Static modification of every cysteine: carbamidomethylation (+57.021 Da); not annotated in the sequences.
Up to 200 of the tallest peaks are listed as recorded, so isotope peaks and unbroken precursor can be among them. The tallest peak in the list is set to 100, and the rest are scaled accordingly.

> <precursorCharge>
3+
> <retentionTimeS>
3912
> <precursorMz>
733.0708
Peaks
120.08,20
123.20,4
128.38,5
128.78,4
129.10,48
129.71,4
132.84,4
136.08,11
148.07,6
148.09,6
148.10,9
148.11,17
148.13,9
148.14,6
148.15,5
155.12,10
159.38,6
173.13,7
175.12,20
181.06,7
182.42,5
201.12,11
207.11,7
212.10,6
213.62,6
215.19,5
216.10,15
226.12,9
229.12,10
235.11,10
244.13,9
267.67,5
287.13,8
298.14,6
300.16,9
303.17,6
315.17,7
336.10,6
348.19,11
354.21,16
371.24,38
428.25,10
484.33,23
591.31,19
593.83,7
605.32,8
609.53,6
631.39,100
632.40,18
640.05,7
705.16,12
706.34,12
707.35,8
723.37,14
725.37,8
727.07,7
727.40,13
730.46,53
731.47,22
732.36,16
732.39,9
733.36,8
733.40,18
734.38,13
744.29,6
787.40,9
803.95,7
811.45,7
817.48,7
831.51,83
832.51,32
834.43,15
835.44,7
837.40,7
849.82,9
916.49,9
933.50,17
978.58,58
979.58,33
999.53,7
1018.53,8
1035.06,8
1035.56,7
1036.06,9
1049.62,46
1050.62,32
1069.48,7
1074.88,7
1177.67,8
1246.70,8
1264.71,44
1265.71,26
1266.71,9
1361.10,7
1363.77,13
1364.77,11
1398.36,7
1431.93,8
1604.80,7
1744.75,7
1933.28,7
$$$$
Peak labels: 120.08 (immonium F) | 136.08 (immonium Y) | 173.13 (int TV-CO) | 175.12 (y1) | 201.12 (int TV) | 216.10 (int SQ) | 229.12 (int DL) | 244.13 (int DK) | 287.13 (int SQA) | 298.14 (b3-NH3) | 300.16 (int ADL) | 315.17 (b3) | 348.19 (int FTV) | 354.21 (y3-NH3) | 371.24 (y3) | 428.25 (b4) | 484.33 (y4) | 591.31 (b5) | 631.39 (y5) | 632.40 (y5+i) | 706.34 (b6) | 707.35 (b6+i) | 725.37 (b13-H2O^2) | 727.07 (parent-H2O^3) | 727.40 (parent-NH3^3) | 730.46 (y6) | 731.47 (y6+i) | 803.95 (y14^2) | 831.51 (y7) | 832.51 (y7+i) | 834.43 (b7) | 835.44 (b7+i) | 933.50 (b8) | 978.58 (y8) | 979.58 (y8+i) | 999.53 (y17^2) | 1035.06 (y18^2) | 1035.56 (y18^2+i) | 1036.06 (y18^2+2i) | 1049.62 (y9) | 1050.62 (y9+i) | 1177.67 (y10) | 1246.70 (y11-H2O) | 1264.71 (y11) | 1265.71 (y11+i) | 1266.71 (y11+2i) | 1363.77 (y12) | 1364.77 (y12+i)
Proposed peptide: KADLYDKVSQAFTVFLPVR - very strong
PTMs: none
Precursor error: -1.7 ppm
Share of listed intensity explained: 68%
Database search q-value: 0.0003
From protein: GMP synthase [glutamine-hydrolyzing] (guaA, P64295)
Residues: 437-455
Protein's organism: Escherichia coli
Measured neutral mass: 2196.191 Da
Order not shown by the fragments: P17-V18

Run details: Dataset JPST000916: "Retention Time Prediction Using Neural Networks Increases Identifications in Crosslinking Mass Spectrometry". Species: Escherichia coli. The study develops a neural network (xiRT) to predict chromatographic retention times of crosslinked peptides and uses them to rescore crosslink identifications. Data come from a DSS-crosslinked E. coli lysate separated by SEC, SCX, hSAX and reversed-phase chromatography, and from a crosslinked Fanconi anaemia monoubiquitin ligase complex separated by SCX and reversed phase. Recorded for this sample: material: Fanconi anaemia monoubiquitin ligase complex; extract: SCX fractionation; fraction: SCX 25 to 28. Proteins were subjected to digestion with trypsin. These spectra were measured on Q Exactive.